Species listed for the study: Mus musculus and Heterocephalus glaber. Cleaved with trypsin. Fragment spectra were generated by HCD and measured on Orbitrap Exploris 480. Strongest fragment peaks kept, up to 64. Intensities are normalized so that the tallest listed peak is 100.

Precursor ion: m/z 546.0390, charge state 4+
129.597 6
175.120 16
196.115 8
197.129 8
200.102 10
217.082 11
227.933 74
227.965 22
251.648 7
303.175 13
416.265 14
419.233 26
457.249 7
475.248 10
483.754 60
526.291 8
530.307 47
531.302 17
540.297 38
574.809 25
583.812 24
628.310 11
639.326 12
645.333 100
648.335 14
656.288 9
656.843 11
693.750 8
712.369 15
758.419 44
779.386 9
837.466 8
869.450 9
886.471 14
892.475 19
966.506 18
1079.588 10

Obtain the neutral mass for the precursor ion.
Neutral mass = 4 × (m/z − 1.00728) = 2180.127 Da.

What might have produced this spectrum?
- KKHADSVAELSEQIDNLQR (very high)

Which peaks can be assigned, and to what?
175.12 = y1 | 303.18 = y2 | 416.27 = y3 | 530.31 = y4 | 645.33 = y5 | 758.42 = y6 | 886.47 = y7 | 837.47 = b8 | 419.23 = b8^2 | 966.51 = b9 | 483.75 = b9^2 | 1079.59 = b10 | 540.30 = b10^2 | 583.81 = b11^2 | 648.34 = b12^2 | 712.37 = b13^2 | 475.25 = b13^3 | 628.31 = y5-NH3 | 869.45 = y7-NH3 | 574.81 = b11-H2O^2 | 639.33 = b12-H2O^2 | 217.08 = int. SE

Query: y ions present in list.
y1, y2, y3, y4, y5, y6 and y7.